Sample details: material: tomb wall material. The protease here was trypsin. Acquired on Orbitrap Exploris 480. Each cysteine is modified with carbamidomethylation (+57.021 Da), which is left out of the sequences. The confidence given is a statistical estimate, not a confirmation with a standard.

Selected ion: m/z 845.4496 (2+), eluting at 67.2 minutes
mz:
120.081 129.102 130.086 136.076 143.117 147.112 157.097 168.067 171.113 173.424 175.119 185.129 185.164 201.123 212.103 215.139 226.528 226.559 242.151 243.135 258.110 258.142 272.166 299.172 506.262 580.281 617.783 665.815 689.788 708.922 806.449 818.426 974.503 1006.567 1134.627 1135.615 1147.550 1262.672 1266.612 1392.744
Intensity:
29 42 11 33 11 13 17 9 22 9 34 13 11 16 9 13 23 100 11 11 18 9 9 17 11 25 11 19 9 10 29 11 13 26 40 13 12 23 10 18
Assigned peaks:
120.08: immonium F
143.12: a2
171.11: b2
175.12: y1
299.17: b3
580.28: y5
806.45: y7
1006.57: y9
1134.63: y11
1262.67: y12
ID: VAQEQGATVLISNFGR, probability 99%
Modifications: none
Molecular formula: C73H120N22O24
Explained intensity: 33%
Order not fixed by the main ion series: V1-A2, G6-A7, T8-V9, S12-G15